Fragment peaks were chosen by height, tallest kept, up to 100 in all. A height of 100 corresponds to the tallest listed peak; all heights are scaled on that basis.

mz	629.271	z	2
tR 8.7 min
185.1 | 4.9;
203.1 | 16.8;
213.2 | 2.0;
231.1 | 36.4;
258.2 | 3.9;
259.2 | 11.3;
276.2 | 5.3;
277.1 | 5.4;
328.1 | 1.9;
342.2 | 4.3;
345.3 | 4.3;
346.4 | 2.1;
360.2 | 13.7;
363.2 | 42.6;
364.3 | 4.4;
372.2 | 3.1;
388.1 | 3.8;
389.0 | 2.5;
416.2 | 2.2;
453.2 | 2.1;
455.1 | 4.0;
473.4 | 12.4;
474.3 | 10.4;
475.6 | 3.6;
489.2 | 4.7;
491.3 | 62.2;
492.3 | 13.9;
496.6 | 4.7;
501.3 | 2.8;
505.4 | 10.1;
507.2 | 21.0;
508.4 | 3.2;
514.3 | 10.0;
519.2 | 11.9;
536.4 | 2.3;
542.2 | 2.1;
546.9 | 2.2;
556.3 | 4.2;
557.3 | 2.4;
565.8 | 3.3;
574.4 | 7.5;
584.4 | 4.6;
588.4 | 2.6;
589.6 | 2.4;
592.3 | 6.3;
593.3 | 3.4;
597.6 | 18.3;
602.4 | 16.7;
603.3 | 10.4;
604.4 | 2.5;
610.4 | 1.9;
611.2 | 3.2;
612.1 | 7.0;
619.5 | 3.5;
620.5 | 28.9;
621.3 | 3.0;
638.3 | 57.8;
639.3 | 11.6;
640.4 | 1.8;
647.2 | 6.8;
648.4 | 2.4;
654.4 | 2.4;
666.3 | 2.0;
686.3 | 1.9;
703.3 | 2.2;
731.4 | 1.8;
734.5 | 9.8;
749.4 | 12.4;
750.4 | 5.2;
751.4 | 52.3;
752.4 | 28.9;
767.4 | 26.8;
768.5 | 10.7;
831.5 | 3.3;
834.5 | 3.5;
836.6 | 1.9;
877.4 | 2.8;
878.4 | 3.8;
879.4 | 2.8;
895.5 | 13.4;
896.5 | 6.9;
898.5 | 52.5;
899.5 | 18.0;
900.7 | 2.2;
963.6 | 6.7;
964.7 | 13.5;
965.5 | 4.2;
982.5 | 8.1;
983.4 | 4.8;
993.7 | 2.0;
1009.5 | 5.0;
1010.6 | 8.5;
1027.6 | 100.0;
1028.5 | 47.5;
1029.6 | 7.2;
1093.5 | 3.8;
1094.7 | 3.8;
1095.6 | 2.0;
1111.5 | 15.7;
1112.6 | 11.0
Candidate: TEEM(ox)LM(ox)QSEK
How sure: almost certain, 99%
Modified residues: oxidation on M4 and oxidation on M6
Cleavages seen: 8 of 9
Observed mass: 1256.527 Da
Residues the ladder does not order: T1-E2
Fragment ions: 203.1 = a2, 213.2 = b2-H2O, 231.1 = b2, 258.2 = y2-H2O, 259.2 = y2-NH3, 276.2 = y2, 342.2 = b3-H2O, 345.3 = y3-H2O, 360.2 = b3, 363.2 = y3, 364.3 = y3 13C, 473.4 = y4-H2O, 489.2 = b4-H2O, 491.3 = y4, 492.3 = y4 13C, 505.4 = y8-H2O 2+, 507.2 = b4, 508.4 = b4 13C, 514.3 = y8 2+, 592.3 = a5, 602.4 = b5-H2O, 620.5 = p-H2O 2+, 638.3 = y5, 639.3 = y5 13C, 734.5 = y6-NH3, 749.4 = b6-H2O, 750.4 = b6-H2O 13C, 751.4 = y6, 752.4 = y6 13C, 767.4 = b6, 768.5 = b6 13C, 877.4 = b7-H2O, 878.4 = b7-NH3, 895.5 = b7, 896.5 = b7 13C, 898.5 = y7, 899.5 = y7 13C, 982.5 = b8, 983.4 = b8 13C, 1009.5 = y8-H2O, 1010.6 = y8-NH3, 1027.6 = y8, 1028.5 = y8 13C, 1093.5 = b9-H2O, 1111.5 = b9, 1112.6 = b9 13C

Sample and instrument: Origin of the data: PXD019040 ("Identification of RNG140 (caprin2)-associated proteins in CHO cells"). Species sampled: Rattus norvegicus. Experimental condition: strain: CHO; material: cells; genotype: stable expression of RNG140-GFP; treatment: anti-GFP immunoprecipitation; extract: immunoprecipitate, in-gel trypsin digest. Peptides were generated by digestion with trypsin. MS used: LTQ Orbitrap Elite. Fragment masses are of low resolution, good to about 0.5 m/z.